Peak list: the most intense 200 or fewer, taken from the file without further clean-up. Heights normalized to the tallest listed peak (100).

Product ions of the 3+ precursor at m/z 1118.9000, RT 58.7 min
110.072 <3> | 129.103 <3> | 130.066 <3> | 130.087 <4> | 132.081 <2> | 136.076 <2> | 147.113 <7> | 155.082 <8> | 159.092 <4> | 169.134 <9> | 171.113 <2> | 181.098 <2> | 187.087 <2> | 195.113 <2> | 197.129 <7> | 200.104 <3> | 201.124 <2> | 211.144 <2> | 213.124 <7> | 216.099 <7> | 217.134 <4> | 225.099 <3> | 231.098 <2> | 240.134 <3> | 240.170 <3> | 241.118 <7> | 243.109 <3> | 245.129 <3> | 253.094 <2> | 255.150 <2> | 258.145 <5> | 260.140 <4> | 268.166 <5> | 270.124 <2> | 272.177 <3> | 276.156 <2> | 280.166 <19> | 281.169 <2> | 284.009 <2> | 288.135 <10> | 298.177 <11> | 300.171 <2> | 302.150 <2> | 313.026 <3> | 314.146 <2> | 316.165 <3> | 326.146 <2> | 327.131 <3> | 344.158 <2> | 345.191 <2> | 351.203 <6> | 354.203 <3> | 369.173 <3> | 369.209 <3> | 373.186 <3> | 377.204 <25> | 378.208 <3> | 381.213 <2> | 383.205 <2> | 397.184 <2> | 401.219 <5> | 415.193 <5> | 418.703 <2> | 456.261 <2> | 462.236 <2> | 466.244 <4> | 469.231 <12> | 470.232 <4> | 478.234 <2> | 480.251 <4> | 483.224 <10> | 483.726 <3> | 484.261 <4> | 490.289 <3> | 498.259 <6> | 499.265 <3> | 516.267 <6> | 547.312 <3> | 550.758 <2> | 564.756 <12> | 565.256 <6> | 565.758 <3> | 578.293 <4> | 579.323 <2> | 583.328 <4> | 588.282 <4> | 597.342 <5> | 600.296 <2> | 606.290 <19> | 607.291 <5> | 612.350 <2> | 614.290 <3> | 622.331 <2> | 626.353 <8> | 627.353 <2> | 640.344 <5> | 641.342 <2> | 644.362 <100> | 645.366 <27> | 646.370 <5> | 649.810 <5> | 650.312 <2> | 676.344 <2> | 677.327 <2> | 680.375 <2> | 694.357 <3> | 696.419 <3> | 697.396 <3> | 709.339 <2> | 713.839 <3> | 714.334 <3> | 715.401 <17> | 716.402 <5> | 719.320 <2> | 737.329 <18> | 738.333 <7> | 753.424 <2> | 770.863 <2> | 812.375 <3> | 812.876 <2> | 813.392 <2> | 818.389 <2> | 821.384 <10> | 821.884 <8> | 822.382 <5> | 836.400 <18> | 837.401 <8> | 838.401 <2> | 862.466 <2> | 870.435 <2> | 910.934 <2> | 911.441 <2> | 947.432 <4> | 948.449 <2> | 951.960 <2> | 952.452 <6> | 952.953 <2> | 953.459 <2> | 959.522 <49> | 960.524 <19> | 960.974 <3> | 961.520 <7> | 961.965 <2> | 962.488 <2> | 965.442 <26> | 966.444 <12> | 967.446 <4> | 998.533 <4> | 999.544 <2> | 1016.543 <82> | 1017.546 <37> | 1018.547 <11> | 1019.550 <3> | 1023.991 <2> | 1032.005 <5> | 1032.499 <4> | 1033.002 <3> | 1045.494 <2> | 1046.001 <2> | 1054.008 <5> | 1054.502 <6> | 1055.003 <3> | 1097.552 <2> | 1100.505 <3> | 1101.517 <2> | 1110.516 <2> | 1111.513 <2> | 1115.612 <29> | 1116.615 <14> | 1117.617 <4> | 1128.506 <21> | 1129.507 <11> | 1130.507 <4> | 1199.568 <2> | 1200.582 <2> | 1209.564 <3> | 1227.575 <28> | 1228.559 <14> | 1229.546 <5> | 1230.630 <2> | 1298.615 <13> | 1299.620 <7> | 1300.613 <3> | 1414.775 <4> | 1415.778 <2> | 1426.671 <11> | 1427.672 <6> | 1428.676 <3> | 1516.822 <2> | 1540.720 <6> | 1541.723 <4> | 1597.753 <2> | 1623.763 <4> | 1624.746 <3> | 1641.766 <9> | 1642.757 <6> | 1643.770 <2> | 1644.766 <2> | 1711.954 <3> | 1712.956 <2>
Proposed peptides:
  [+42.0106]-EALDHMVEYVAQNTPVTWLVGPFAPGITEK (good, 90%)
Formula: C154H232N36O46S; Share of listed intensity explained: 53%; Neutral mass: 3353.678 Da
Interpreted peaks:
- imm(H), 110.072
- y1-H2O, 129.103
- y1-NH3, 130.087
- imm(Y), 136.076
- y1, 147.113
- int. GP, 155.082
- imm(W), 159.092
- int. PV-CO, 169.134
- int. VA, 171.113
- int. PV, 197.129
- int. AQ, 200.104
- int. VT, 201.124
- int. NT, 216.099
- int. PF-CO, 217.134
- int. DH-CO, 225.099
- int. TE, 231.098
- int. QN, 243.109
- int. PF, 245.129
- int. DH, 253.094
- y2-H2O, 258.145
- int. TW-CO, 260.140
- int. PGI, 268.166
- int. TW-H2O, 270.124
- int. WL-CO, 272.177
- y2, 276.156
- int. TPV-H2O, 280.166
- int. TPV-H2O isotope, 281.169
- int. TW, 288.135
- int. TPV, 298.177
- int. WL, 300.171
- int. GPF, 302.150
- int. AQN, 314.146
- int. PFA, 316.165
- int. QNT-H2O, 326.146
- int. QNT, 344.158
- int. GPFA, 373.186
- y3, 377.204
- y3 isotope, 378.208
- int. TWL-H2O, 383.205
- int. TWL, 401.219
- int. AQNT, 415.193
- int. WLVG, 456.261
- int. YVAQ, 462.236
- y4, 490.289
- int. PGITE, 498.259
- int. PGITE isotope, 499.265
- y5, 547.312
- int. PFAPGI, 583.328
- int. PVTWL, 597.342
- y6-H2O, 626.353
- y6-H2O isotope, 627.353
- y6, 644.362
- y6 isotope, 645.366
- y6 2nd isotope, 646.370
- y7-H2O, 697.396
- y7, 715.401
- y7 isotope, 716.402
- y8, 862.466
- y9, 959.522
- y9 isotope, 960.524
- y9 2nd isotope, 961.520
- y10-H2O, 998.533
- y10-H2O isotope, 999.544
- y10, 1016.543
- y10 isotope, 1017.546
- y10 2nd isotope, 1018.547
- y10 3rd isotope, 1019.550
- y11, 1115.612
- y11 isotope, 1116.615
- y11 2nd isotope, 1117.617
- b10, 1229.546
- y13, 1414.775
- y13 isotope, 1415.778
- y16, 1711.954
- y16 isotope, 1712.956

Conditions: Organism of origin: Homo sapiens. Protein digestion was performed with trypsin. MS/MS fragmentation: HCD.